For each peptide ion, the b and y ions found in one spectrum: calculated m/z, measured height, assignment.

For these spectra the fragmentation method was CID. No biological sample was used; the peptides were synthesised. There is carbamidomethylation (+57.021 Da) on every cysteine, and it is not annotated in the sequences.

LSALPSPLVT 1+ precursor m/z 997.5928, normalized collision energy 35
picco 385.24 int. 3.00 b4
picco 429.27 int. 17.00 y4
picco 482.30 int. 2.00 b5
picco 516.30 int. 4.00 y5
picco 569.33 int. 10.00 b6
picco 613.36 int. 100.00 y6
picco 666.38 int. 7.00 b7
picco 726.44 int. 14.00 y7
picco 779.47 int. 14.00 b8
picco 797.48 int. 5.00 y8
picco 878.53 int. 93.02 b9

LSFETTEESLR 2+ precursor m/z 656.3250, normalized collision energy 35
picco 201.12 int. 4.00 b2
picco 288.20 int. 8.00 y2
picco 348.19 int. 3.00 b3
picco 375.24 int. 25.00 y3
picco 418.21 int. 1.00 y7^2
picco 477.23 int. 22.00 b4
picco 504.28 int. 34.01 y4
picco 556.27 int. 52.00 y9^2
picco 578.28 int. 11.00 b5
picco 599.78 int. 9.00 y10^2
picco 633.32 int. 42.99 y5
picco 679.33 int. 3.00 b6
picco 734.37 int. 66.02 y6
picco 808.37 int. 7.00 b7
picco 835.42 int. 100.00 y7
picco 937.41 int. 6.00 b8
picco 964.46 int. 37.01 y8
picco 1024.45 int. 3.00 b9
picco 1111.53 int. 26.00 y9
picco 1137.53 int. 3.00 b10
picco 1198.56 int. 7.00 y10

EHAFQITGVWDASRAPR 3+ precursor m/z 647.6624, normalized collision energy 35
picco 250.16 int. 4.00 y4^2
picco 267.11 int. 7.00 b2
picco 329.19 int. 5.00 y6^2
picco 338.15 int. 5.00 b3
picco 479.75 int. 4.00 y8^2
picco 485.21 int. 4.00 b4
picco 529.28 int. 1.00 y9^2
picco 557.79 int. 10.00 y10^2
picco 585.29 int. 4.00 b10^2
picco 586.34 int. 1.00 y5
picco 608.32 int. 36.01 y11^2
picco 613.27 int. 2.00 b5
picco 642.80 int. 18.99 b11^2
picco 657.38 int. 2.00 y6
picco 664.86 int. 43.99 y12^2
picco 726.36 int. 1.00 b6
picco 728.89 int. 50.00 y13^2
picco 802.42 int. 58.98 y14^2
picco 835.41 int. 2.00 b15^2
picco 837.94 int. 100.00 y15^2

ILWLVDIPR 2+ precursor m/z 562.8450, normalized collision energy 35
picco 175.12 int. 2.00 y1
picco 227.18 int. 17.00 b2
picco 272.17 int. 21.00 y2
picco 300.18 int. 5.00 y5^2
picco 385.26 int. 14.00 y3
picco 413.25 int. 29.00 b3
picco 449.76 int. 91.02 y7^2
picco 500.28 int. 83.98 y4
picco 506.30 int. 9.00 y8^2
picco 526.34 int. 72.02 b4
picco 599.35 int. 100.00 y5
picco 625.41 int. 62.99 b5
picco 712.44 int. 36.01 y6
picco 740.43 int. 10.00 b6
picco 853.52 int. 20.00 b7
picco 898.51 int. 58.98 y7
picco 950.57 int. 3.00 b8
picco 1011.60 int. 3.00 y8

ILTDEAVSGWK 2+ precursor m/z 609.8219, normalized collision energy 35
picco 227.18 int. 16.94 b2
picco 328.22 int. 3.39 b3
picco 390.21 int. 6.78 y3
picco 443.25 int. 3.39 b4
picco 477.25 int. 18.64 y4
picco 496.74 int. 6.78 y9^2
picco 553.28 int. 3.39 y10^2
picco 572.29 int. 3.39 b5
picco 576.31 int. 6.78 y5
picco 643.33 int. 3.39 b6
picco 647.35 int. 10.17 y6
picco 742.40 int. 8.47 b7
picco 776.39 int. 8.47 y7
picco 829.43 int. 1.70 b8
picco 891.42 int. 13.56 y8
picco 992.47 int. 100.00 y9
picco 1072.53 int. 10.17 b10
picco 1105.55 int. 5.08 y10

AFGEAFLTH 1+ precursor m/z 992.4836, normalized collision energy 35
picco 370.21 int. 21.31 y3
picco 405.18 int. 22.95 b4
picco 476.21 int. 14.76 b5
picco 517.28 int. 40.99 y4
picco 588.31 int. 50.83 y5
picco 623.28 int. 40.99 b6
picco 717.36 int. 11.47 y6
picco 736.37 int. 77.05 b7
picco 774.38 int. 70.51 y7
picco 837.41 int. 100.00 b8
picco 921.45 int. 8.20 y8